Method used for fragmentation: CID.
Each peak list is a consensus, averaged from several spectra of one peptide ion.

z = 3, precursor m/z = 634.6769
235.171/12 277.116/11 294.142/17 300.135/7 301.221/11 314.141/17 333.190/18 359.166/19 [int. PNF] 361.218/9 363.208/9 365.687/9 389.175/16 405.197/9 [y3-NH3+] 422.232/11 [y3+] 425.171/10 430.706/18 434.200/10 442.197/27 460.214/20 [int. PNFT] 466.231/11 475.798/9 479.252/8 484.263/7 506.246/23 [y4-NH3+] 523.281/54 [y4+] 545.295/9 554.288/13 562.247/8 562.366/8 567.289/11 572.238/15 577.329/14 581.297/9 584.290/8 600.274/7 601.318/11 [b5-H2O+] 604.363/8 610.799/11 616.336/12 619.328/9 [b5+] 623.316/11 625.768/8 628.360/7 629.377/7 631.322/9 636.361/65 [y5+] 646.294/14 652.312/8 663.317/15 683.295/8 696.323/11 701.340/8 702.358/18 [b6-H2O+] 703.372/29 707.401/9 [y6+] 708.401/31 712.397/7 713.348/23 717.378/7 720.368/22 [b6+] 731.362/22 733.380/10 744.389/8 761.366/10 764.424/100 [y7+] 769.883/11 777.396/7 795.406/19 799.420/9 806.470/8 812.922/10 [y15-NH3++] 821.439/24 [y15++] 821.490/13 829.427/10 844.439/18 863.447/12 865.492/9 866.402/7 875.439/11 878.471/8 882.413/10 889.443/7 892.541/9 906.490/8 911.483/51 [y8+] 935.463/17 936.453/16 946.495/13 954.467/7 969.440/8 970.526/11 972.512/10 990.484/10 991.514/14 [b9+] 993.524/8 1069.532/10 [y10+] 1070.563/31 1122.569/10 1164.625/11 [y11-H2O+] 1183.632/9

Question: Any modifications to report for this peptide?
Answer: None to report.

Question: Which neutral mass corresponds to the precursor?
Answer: The expression (m/z − 1.00728) × 3 evaluates to 1901.009 Da.

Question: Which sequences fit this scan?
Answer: FIPNFTLGTFGAITQFK (prob. 99%)